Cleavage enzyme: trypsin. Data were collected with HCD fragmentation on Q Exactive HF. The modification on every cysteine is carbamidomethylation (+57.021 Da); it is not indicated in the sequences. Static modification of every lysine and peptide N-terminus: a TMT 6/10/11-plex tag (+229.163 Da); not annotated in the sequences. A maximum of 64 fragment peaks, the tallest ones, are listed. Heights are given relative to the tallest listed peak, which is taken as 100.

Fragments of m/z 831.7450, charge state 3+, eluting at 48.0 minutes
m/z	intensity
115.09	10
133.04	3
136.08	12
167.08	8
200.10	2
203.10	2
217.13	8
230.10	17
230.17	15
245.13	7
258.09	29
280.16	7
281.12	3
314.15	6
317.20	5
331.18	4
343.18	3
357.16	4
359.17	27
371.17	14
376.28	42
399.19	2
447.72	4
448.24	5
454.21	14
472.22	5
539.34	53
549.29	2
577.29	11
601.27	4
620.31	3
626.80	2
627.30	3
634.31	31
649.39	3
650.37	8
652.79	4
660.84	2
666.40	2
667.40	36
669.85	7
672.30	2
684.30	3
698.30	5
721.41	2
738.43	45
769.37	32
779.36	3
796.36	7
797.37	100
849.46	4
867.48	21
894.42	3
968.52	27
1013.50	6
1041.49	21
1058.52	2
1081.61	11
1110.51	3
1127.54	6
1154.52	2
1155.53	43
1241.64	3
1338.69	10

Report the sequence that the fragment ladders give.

Neutral precursor mass: 2492.213 Da, from m/z 831.7450 at charge 3+.

From a start of water plus a proton (19.018), the y ions read from the C-terminal end:
y1 376.28: +357.26 = K(+229.16)
y2 539.34: +163.06 = Y
y3 667.40: +128.06 = Q
y4 738.43: +71.03 = A
y5 867.48: +129.05 = E
y6 968.52: +101.04 = T
y7 1081.61: +113.09 = L/I
y8 1241.64: +160.03 = C(+57.02)
y9 1338.69: +97.05 = P
Remaining mass between the last y ion and MH+: 1154.53 = residues left unassigned

Series: b; read from: N-terminus; start: a proton (1.007):
b1 317.20: +316.19 = S with the terminal +229.16
b2 448.24: +131.04 = M
b3 577.29: +129.05 = E
b4 634.31: +57.02 = G
b5 797.37: +163.06 = Y
b6 894.42: +97.05 = P
b7 1041.49: +147.07 = F
b8 1155.53: +114.04 = N

It matches SMEGYPFNPCLTEAQYK, which is 2492.212 Da by calculation. Note that the steps do not separate L from I.

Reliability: 99%
Assignments: 797.37: b5; 539.34: y2; 738.43: y4; 1155.53: b8; 376.28: y1; 667.40: y3; 769.37: a5; 634.31: b4; 258.09: int PC; 968.52: y6; 359.17: int PFN; 867.48: y5; 1041.49: b7; 230.10: int PC-CO; 230.17: whole tag; 371.17: int PCL; 136.08: immonium Y; 1081.61: y7; 577.29: b3; 1338.69: y9; 650.37: y3-NH3; 217.13: int PF-CO; 245.13: int PF; 669.85: y9^2; 1127.54: a8; 1013.50: a7; 448.24: b2; 317.20: b1; 472.22: int PCLT; 849.46: y5-H2O; 601.27: int PCLTE; 133.04: immonium C(cam); 779.36: b5-H2O; 1241.64: y8; 894.42: b6; 649.39: y3-H2O; 672.30: int PCLTEA; 200.10: int AQ; 721.41: y4-NH3; 549.29: a3; 660.84: y9-H2O^2